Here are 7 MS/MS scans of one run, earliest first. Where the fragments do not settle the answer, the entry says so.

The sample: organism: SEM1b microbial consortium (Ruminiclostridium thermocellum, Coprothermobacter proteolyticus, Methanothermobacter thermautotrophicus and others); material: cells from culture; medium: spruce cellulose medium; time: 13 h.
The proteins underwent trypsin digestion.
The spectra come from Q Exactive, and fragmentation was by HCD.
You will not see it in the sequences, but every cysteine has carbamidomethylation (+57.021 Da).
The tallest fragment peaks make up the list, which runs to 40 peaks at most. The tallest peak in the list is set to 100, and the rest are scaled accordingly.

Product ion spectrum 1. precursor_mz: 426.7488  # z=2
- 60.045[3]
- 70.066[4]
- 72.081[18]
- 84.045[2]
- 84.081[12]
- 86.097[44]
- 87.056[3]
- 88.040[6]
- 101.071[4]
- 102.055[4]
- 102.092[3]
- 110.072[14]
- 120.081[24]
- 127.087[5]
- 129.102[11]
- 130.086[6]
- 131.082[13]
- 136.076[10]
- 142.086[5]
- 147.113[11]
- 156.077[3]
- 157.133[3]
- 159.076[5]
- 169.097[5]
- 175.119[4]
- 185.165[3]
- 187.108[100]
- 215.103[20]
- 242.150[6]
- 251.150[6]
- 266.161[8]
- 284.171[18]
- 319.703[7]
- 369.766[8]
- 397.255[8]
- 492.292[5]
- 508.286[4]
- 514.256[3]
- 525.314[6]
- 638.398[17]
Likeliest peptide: DVLQIHK
Estimated confidence: fairly confident
Alternatives: none
Mass error: -4.0 ppm
Intensity explained: 76%
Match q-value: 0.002
Observed mass: 851.483 Da
Peak annotations: 187.11 a2, 86.10 immonium L/I, 215.10 b2, 72.08 immonium V, 284.17 y2, 638.40 y5, 110.07 immonium H, 84.08 immonium K-NH3, 147.11 y1, 129.10 y1-H2O, 266.16 y2-H2O, 397.26 y3, 319.70 y5++, 242.15 internal LQ, 130.09 y1-NH3, 525.31 y4, 88.04 a1, 251.15 internal IH, 492.29 internal LQIH, 508.29 y4-NH3, 101.07 immonium Q, 84.05 immonium Q-NH3

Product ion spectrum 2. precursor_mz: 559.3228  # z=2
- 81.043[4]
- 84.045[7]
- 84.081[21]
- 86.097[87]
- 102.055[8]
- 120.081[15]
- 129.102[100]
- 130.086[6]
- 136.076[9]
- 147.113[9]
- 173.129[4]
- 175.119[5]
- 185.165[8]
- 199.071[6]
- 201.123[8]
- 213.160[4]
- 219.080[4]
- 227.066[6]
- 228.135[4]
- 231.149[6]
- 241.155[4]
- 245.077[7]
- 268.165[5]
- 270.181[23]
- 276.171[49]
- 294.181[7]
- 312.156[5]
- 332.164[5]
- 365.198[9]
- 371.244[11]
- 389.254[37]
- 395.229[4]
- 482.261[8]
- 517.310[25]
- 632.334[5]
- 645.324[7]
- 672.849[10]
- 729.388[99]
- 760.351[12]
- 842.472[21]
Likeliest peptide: unknown
Observed mass: 1116.631 Da

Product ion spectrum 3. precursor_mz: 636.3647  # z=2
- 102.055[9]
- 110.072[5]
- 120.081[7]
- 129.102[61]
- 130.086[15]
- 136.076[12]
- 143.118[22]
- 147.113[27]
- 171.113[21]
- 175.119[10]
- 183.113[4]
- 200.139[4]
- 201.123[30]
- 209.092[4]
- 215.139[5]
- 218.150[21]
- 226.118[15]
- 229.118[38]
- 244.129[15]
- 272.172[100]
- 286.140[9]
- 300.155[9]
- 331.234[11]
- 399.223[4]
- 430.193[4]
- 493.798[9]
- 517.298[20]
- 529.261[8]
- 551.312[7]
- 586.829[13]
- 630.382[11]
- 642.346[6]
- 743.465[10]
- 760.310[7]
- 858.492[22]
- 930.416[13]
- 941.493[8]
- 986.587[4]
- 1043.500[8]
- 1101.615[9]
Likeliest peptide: EAEKALADIIAK
Estimated confidence: fairly confident
Alternatives: none
Mass error: +1.2 ppm
Intensity explained: 37%
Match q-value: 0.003
Observed mass: 1270.715 Da
Peak annotations: 129.10 y1-H2O, 201.12 y2-NH3, 147.11 y1, 218.15 y2, 130.09 y1-NH3, 630.38 y6, 331.23 y3, 743.47 y7, 300.16 internal LAD, 102.06 a1, 529.26 b5, 941.49 b9, 642.35 b6, 200.14 y2-H2O
Another precursor seems to contribute: VELGLEEDDPR (2+, m/z 636.31): 175.12 y1, 229.12 b2, 272.17 y2, 399.22 b4, 760.31 y6, 930.42 y8, 1043.50 y9

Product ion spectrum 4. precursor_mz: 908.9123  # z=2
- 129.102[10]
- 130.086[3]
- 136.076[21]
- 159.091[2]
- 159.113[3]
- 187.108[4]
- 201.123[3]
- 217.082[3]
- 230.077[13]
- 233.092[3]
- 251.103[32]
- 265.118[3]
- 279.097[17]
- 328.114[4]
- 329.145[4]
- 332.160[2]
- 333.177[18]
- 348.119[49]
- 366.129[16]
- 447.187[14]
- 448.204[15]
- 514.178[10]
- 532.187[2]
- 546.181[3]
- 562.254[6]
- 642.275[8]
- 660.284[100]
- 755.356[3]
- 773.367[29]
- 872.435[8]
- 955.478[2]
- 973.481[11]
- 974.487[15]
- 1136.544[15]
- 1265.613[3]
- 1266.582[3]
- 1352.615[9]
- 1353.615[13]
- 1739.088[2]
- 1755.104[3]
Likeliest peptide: unidentified
Observed mass: 1815.810 Da

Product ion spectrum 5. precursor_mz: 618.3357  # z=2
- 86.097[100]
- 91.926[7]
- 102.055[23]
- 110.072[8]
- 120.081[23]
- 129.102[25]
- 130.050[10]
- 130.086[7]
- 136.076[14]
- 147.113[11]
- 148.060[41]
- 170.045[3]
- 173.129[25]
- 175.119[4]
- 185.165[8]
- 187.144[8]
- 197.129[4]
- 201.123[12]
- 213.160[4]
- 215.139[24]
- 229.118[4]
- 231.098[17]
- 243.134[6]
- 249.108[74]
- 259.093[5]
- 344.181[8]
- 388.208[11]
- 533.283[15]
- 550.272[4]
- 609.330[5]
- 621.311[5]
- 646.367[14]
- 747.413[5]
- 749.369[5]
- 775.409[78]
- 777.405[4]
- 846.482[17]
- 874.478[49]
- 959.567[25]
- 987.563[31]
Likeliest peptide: RGYGVIEVLTE
Estimated confidence: fairly confident
Alternatives: none
Mass error: +0.9 ppm
Intensity explained: 82%
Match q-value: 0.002
Observed mass: 1234.657 Da
Peak annotations: 86.10 immonium L/I, 775.41 b7, 249.11 y2, 874.48 b8, 148.06 y1, 987.56 b9, 959.57 a9, 215.14 internal LT, 102.06 immonium E, 231.10 y2-H2O, 846.48 a8, 533.28 b5, 136.08 immonium Y, 646.37 b6, 201.12 internal EV-CO, 388.21 b7++, 130.05 y1-H2O, 344.18 y3-H2O, 187.14 internal LT-CO, 185.17 internal VI-CO, 243.13 internal IE, 747.41 a7, 609.33 prec-H2O++, 229.12 internal EV, 197.13 internal LT-H2O, 213.16 internal VI

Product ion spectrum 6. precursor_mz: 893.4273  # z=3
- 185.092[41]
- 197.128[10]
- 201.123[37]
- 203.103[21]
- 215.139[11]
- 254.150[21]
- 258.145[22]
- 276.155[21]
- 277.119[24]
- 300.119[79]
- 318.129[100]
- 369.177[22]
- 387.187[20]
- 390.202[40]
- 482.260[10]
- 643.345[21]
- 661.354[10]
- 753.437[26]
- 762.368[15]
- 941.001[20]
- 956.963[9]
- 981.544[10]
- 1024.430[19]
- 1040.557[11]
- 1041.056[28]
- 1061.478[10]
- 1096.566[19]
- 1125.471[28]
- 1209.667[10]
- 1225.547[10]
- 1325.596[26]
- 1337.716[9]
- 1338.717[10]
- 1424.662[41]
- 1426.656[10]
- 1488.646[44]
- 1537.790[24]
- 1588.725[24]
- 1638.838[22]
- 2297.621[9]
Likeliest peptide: TTDLGTLFELVYTVTM[Oxidation]DNEKDEK
Estimated confidence: fairly confident
Alternatives: none
Mass error: -3.0 ppm
Intensity explained: 65%
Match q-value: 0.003
Observed mass: 2677.260 Da
Peak annotations: 318.13 b3, 300.12 b3-H2O, 1488.65 y12, 185.09 b2-H2O, 1424.66 y12-CH4SO, 390.20 internal LFE, 201.12 internal TV, 1125.47 y9, 1325.60 y11, 277.12 internal FE, 258.15 y2-H2O, 203.10 b2, 276.16 y2, 387.19 internal TDLG, 1024.43 y8, 762.37 y6, 215.14 internal TL, 197.13 internal TL-H2O, 1061.48 y9-CH4SO

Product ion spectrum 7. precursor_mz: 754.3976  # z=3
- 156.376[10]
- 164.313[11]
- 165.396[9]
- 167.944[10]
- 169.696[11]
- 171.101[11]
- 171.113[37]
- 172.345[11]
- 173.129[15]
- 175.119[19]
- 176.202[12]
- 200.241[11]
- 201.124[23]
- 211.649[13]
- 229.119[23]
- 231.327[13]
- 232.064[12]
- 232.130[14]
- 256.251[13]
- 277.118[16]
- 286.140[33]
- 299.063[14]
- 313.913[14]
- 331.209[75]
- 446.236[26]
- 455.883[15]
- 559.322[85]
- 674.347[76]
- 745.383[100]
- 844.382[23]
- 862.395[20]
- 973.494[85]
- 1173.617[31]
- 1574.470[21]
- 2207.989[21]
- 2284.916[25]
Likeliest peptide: GLDAGTAFEILSIDIADIDVGR
Estimated confidence: confident
Alternatives: none
Mass error: +5.4 ppm
Intensity explained: 72%
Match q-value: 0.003
Observed mass: 2260.171 Da
Peak annotations: 745.38 y7, 559.32 y5, 973.49 y9, 674.35 y6, 331.21 y3, 171.11 b2, 286.14 b3, 1173.62 y11, 446.24 y4, 229.12 internal LD, 844.38 b9-H2O, 201.12 internal LS, 862.40 b9, 175.12 y1, 277.12 internal FE, 173.13 internal LS-CO